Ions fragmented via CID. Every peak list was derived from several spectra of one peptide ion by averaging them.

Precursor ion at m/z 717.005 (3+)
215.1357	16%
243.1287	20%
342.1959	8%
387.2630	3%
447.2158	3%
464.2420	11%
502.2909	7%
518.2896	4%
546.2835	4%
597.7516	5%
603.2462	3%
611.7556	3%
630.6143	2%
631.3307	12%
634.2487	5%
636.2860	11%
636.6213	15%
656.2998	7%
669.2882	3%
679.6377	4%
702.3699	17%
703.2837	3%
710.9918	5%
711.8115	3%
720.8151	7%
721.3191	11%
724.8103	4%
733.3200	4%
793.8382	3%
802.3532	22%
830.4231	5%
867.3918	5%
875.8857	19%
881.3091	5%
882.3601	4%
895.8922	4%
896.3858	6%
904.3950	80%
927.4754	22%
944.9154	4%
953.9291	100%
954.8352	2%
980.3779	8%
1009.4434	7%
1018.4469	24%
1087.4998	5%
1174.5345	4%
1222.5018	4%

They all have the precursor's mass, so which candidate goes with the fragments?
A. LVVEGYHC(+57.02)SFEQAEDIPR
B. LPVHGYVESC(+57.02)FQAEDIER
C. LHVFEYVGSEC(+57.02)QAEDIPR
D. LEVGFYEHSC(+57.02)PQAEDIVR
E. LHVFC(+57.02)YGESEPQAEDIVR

D. The b and y ions that match come to 1 for A, 1 for B, 1 for C, 21 for D and 10 for E.

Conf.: 0.99
Matched peaks:
387.2630	y(3)+
502.2909	y(4)+
631.3307	y(5)+
702.3699	y(6)+
830.4231	y(7)+
927.4754	y(8)+
464.2420	y(8)++
1087.4998	y(9)+
1174.5345	y(10)+
656.2998	y(11)++
720.8151	y(12)++
802.3532	y(13)++
875.8857	y(14)++
904.3950	y(15)++
953.9291	y(16)++
636.2860	y(16)+++
1018.4469	y(17)++
243.1287	b(2)+
342.1959	b(3)+
546.2835	b(5)+
1222.5018	b(10)+
611.7556	b(10)++
711.8115	y(12)-H2O++
793.8382	y(13)-NH3++
944.9154	y(16)-H2O++
1009.4434	y(17)-H2O++
215.1357	a(2)+
518.2896	a(5)+
710.9918	p-H2O+++
636.6213	y(16)+++ isotope
721.3191	y(12)++ isotope